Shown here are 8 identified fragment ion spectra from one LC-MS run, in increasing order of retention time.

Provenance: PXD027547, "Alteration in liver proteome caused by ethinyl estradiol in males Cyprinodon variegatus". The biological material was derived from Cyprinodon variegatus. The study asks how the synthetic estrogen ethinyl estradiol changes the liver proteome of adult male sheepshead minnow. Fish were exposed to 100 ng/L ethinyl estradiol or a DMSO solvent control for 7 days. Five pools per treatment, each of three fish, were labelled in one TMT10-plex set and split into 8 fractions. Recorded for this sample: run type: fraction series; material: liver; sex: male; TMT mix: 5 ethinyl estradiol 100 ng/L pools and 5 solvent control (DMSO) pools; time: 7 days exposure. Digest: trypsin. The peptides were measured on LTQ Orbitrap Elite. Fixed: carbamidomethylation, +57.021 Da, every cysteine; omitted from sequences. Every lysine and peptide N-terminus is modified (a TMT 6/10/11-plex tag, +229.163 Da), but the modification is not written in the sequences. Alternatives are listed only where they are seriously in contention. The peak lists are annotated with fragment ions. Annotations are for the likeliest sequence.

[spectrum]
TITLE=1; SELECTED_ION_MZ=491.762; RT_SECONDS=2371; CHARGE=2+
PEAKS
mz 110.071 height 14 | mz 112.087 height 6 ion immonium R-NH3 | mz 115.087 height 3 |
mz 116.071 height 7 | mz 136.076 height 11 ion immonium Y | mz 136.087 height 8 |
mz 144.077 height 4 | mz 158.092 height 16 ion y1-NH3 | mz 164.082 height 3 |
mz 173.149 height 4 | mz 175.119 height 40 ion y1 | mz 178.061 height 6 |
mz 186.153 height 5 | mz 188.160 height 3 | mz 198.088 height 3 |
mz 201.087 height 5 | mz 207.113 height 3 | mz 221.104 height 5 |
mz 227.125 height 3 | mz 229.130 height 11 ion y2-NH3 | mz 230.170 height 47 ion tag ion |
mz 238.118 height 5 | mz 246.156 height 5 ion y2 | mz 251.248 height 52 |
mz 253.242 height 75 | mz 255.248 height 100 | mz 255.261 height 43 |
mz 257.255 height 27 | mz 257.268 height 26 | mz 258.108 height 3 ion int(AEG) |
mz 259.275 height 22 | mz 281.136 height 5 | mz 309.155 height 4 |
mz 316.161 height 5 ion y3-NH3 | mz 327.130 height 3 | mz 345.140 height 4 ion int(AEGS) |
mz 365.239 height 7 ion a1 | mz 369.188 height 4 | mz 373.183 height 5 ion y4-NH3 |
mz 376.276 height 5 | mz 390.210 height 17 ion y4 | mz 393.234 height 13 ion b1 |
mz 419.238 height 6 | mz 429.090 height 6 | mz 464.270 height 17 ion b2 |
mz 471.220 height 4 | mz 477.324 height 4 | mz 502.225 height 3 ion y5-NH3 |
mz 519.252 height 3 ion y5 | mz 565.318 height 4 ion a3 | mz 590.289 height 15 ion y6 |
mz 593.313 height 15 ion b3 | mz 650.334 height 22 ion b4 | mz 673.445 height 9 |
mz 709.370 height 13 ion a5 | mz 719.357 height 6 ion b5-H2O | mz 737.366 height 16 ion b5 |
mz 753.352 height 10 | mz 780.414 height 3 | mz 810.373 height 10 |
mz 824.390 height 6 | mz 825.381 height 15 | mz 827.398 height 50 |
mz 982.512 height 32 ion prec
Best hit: YAEGSAR
ID confidence: 99%
Other contenders: none close
Molecular formula: C39[13C]4H68N11[15N]O14
Explained intensity: 37%
Bond coverage: 6 of 6
Source protein: Nuclear protein 1b (A0A3Q2D0X7)
Location: 31-37

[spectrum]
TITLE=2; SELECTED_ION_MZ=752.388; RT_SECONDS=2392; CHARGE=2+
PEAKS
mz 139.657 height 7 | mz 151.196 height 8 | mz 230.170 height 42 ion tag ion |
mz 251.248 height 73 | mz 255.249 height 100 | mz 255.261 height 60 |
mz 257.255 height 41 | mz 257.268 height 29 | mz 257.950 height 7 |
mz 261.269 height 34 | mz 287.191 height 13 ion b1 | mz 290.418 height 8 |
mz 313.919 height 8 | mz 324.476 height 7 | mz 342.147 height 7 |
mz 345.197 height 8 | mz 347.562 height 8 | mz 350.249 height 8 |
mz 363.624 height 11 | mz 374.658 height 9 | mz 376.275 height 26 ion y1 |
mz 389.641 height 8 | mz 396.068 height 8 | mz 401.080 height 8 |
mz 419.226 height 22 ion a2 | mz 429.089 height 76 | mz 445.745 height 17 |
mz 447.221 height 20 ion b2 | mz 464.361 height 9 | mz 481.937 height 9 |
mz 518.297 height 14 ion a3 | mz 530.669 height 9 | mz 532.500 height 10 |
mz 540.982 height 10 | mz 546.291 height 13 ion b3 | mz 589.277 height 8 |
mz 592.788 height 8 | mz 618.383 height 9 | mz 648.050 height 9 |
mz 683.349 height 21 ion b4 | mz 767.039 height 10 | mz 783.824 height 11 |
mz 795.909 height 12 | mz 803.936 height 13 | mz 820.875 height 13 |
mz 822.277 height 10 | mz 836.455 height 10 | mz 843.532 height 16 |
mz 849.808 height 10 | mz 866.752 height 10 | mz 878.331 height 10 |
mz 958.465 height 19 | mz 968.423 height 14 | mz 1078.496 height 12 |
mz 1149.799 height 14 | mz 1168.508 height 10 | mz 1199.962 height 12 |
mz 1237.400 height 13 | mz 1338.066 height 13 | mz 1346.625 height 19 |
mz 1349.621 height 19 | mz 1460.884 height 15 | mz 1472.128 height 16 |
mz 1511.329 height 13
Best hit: GCVHNDTDK
ID confidence: 90%
Other contenders: none close
Molecular formula: C56[13C]8H104N16[15N]2O21S
Explained intensity: 15%
Bond coverage: 5 of 8
Source protein: Sterol carrier protein 2b (A0A3Q2GC28)
Location: 68-76

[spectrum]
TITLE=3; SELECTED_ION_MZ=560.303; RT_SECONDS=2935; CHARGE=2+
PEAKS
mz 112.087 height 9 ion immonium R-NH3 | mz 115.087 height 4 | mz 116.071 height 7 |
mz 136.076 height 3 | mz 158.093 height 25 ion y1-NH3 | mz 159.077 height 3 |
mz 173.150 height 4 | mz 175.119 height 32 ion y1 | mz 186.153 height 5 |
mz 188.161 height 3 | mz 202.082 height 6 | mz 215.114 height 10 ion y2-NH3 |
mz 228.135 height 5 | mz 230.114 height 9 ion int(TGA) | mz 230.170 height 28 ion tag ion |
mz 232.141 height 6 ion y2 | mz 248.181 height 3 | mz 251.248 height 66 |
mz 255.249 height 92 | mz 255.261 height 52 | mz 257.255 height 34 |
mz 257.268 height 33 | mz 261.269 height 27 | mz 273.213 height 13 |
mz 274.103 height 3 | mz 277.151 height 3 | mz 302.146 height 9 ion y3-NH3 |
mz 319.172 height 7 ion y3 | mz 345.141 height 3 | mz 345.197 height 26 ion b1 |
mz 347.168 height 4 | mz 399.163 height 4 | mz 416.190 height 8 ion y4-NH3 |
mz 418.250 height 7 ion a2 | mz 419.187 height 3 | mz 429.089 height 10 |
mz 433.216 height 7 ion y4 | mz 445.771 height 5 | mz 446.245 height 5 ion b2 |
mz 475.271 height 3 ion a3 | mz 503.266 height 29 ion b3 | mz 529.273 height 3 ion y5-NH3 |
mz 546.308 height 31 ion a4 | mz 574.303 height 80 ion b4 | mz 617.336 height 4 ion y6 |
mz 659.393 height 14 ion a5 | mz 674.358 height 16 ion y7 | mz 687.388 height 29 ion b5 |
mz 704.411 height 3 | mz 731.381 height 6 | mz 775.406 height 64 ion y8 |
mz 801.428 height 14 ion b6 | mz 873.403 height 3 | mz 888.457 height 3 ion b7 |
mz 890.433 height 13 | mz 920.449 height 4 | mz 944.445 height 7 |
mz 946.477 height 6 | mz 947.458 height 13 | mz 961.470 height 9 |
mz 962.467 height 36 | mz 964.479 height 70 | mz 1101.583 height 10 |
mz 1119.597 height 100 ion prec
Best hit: DTGALNSGR
ID confidence: 99%
Other contenders: none close
Molecular formula: C42[13C]4H79N14[15N]O17
Explained intensity: 50%
Bond coverage: 8 of 8

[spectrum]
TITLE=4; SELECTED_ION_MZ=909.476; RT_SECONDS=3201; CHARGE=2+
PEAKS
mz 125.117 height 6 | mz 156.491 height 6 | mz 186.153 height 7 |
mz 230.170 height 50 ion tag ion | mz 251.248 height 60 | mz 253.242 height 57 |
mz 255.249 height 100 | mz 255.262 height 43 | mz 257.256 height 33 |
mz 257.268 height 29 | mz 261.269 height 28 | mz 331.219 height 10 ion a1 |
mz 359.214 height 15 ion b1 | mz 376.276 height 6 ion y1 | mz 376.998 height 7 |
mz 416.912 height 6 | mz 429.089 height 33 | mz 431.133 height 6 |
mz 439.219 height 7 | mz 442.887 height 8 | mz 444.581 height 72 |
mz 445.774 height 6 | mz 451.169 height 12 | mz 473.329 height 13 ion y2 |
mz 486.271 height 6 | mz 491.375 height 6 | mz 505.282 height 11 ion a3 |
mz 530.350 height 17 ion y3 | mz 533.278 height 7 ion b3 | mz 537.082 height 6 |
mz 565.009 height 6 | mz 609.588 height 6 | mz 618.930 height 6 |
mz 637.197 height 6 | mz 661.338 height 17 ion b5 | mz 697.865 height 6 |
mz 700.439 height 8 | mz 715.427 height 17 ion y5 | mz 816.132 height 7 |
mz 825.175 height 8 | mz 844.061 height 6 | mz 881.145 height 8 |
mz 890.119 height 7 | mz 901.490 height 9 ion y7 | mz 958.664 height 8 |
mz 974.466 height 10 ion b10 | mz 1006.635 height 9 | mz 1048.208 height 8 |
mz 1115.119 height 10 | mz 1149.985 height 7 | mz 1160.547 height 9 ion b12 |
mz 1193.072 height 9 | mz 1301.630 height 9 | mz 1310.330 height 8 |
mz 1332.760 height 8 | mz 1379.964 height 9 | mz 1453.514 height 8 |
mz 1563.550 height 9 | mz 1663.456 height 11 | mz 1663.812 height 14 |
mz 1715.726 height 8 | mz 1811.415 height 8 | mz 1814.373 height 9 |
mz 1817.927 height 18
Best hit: ESSAGAGGAGEGQGPK
ID confidence: 90%
Other contenders: none close
Molecular formula: C69[13C]8H126N20[15N]2O28
Explained intensity: 20%
Bond coverage: 10 of 15
Source protein: Bifunctional glutamate/proline--tRNA ligase (A0A3Q2GC26)
Location: 1048-1063

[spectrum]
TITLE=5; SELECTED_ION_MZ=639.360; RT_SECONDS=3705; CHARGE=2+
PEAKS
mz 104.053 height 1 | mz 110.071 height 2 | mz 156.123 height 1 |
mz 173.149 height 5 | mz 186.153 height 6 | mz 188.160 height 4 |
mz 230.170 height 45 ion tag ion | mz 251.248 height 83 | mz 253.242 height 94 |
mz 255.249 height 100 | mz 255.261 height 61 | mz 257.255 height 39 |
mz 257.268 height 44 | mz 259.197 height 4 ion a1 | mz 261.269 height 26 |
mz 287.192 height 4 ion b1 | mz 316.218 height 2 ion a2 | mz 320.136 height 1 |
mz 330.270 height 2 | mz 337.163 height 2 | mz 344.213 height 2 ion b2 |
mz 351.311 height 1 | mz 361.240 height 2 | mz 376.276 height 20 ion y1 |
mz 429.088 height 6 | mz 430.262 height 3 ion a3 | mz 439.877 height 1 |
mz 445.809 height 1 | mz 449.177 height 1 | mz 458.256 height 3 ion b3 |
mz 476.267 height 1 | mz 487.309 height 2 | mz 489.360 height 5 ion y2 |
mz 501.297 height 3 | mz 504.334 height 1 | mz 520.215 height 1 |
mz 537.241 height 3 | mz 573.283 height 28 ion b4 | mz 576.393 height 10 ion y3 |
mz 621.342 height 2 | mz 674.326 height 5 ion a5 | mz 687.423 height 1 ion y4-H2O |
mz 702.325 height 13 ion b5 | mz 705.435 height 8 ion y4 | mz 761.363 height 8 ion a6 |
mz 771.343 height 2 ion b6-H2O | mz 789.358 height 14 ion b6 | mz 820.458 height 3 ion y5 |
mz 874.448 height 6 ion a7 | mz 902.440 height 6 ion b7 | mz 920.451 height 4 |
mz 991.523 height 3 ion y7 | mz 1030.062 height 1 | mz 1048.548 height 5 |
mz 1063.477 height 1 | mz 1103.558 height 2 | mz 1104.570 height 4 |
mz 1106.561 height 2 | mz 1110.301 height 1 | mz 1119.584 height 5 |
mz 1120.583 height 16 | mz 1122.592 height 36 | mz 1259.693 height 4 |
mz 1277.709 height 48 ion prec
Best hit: GGNDESLK
ID confidence: 99%
Other contenders: none close
Molecular formula: C48[13C]8H94N12[15N]2O19
Explained intensity: 30%
Bond coverage: 7 of 7
Source protein: Superoxide dismutase [Cu-Zn] (A0A3Q2EED7)
Location: 130-137

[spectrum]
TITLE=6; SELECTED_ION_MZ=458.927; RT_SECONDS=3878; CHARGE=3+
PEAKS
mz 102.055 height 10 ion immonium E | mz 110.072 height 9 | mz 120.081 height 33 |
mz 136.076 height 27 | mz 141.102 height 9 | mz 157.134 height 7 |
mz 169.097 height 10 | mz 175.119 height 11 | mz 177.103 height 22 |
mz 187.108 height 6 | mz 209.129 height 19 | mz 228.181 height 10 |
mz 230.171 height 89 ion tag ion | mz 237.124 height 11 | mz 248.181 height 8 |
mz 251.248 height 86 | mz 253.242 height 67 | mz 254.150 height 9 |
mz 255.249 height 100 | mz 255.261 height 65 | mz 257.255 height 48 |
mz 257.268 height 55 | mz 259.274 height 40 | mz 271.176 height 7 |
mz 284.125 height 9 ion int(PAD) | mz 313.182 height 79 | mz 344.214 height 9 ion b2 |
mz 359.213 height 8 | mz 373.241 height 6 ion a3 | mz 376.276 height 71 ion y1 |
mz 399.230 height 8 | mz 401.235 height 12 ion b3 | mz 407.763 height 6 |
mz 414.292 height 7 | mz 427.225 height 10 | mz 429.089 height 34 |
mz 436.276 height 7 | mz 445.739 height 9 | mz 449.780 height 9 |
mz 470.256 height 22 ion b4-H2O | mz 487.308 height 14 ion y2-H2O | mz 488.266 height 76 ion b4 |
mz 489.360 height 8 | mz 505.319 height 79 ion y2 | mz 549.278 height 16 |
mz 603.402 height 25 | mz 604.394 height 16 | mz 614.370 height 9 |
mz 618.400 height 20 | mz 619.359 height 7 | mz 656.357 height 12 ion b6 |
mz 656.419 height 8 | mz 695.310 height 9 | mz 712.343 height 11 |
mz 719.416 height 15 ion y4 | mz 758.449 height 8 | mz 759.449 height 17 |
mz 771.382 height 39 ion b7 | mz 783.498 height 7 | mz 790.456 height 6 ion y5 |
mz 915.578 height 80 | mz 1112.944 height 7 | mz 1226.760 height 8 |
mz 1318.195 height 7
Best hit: GGGSPADVEK
ID confidence: 99%
Other contenders: none close
Molecular formula: C53[13C]8H101N13[15N]2O20
Explained intensity: 30%
Bond coverage: 8 of 9

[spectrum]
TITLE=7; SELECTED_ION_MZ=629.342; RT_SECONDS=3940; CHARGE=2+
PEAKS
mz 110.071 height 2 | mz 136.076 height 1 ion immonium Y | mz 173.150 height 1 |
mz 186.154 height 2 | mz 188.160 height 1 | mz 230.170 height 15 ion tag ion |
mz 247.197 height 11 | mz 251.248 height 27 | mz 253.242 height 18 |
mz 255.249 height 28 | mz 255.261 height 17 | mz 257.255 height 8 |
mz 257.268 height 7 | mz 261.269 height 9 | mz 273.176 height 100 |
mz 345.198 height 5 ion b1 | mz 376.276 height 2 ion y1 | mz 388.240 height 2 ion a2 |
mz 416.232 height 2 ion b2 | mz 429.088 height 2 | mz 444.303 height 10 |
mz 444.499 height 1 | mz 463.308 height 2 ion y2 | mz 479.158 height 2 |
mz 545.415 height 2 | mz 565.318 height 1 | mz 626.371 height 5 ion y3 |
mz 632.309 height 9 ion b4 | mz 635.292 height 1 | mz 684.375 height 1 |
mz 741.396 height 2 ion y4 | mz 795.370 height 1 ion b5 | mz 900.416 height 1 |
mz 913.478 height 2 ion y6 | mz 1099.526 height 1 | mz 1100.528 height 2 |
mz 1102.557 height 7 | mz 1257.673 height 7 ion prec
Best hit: DATDYSK
ID confidence: 90%
Other contenders: none close
Molecular formula: C49[13C]8H90N10[15N]2O19
Explained intensity: 18%
Bond coverage: 6 of 6
Source protein: Keratin 18b (A0A3Q2G5H7)
Location: 127-133

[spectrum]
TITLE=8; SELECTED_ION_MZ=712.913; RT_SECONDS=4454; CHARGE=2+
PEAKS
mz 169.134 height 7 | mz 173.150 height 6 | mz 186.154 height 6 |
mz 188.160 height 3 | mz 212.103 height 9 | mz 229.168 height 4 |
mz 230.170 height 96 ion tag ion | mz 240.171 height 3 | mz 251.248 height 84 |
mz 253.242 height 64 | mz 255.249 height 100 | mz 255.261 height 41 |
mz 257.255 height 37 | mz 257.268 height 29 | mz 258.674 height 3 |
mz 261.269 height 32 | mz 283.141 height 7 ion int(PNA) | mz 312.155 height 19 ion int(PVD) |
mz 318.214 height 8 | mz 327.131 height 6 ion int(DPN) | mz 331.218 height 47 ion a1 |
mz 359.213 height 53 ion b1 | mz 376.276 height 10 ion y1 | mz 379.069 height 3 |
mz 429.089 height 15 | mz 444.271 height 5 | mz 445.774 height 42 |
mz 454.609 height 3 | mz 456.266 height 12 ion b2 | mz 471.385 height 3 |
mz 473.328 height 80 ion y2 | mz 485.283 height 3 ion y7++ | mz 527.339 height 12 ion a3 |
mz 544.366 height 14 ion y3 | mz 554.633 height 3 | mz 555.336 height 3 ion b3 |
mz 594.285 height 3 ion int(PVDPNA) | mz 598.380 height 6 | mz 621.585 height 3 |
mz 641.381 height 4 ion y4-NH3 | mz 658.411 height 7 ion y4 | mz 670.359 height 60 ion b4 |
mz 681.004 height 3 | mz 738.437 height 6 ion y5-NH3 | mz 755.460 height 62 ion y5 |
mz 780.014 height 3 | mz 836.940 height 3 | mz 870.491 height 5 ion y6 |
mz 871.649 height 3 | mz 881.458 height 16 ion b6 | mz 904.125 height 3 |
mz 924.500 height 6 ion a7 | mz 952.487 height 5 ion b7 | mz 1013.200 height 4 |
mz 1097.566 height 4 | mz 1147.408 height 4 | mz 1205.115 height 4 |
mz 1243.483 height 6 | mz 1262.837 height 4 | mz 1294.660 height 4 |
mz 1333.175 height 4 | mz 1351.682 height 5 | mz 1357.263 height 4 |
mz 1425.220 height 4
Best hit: EPVDPNAPK
ID confidence: 99%
Other contenders: none close
Molecular formula: C58[13C]8H107N13[15N]2O19
Explained intensity: 48%
Bond coverage: 8 of 8
Source protein: Vigilin (A0A3Q2GMX5)
Location: 937-945